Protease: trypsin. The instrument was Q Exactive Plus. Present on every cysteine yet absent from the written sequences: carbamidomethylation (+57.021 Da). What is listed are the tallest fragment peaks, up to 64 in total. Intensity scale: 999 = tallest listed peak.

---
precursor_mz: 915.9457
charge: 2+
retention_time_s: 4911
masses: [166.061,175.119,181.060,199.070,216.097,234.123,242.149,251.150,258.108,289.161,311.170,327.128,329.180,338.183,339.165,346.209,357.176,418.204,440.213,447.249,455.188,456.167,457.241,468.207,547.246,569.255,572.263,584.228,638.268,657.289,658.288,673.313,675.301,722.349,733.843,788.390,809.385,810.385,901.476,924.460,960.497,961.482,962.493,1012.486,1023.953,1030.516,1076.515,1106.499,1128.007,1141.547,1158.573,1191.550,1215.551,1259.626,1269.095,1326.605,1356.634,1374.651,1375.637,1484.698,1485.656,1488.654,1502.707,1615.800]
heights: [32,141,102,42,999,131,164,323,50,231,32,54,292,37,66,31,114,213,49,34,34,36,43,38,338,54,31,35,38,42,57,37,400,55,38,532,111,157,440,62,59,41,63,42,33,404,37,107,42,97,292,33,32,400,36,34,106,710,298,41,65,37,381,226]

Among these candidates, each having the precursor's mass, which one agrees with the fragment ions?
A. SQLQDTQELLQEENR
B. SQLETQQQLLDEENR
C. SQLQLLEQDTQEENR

(A)

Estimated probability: 99%
Fragment annotation: {"216.097": "b(2)", "1374.651": "y(11)", "788.390": "y(6)", "901.476": "y(7)", "1030.516": "y(8)", "675.301": "y(5)", "1259.626": "y(10)", "1502.707": "y(12)", "547.246": "y(4)", "329.180": "b(3)", "1158.573": "y(9)", "289.161": "y(2)", "1615.800": "y(13)", "418.204": "y(3)", "242.149": "int(QL)", "175.119": "y(1)", "357.176": "int(LQD)", "1356.634": "y(11)-18", "1141.547": "y(9)-17", "658.288": "y(5)-17", "258.108": "int(QE)", "440.213": "b(4)-17", "457.241": "b(4)", "199.070": "b(2)-17", "657.289": "y(5)-18", "1484.698": "y(12)-18", "673.313": "b(6)", "311.170": "b(3)-18", "572.263": "b(5)"}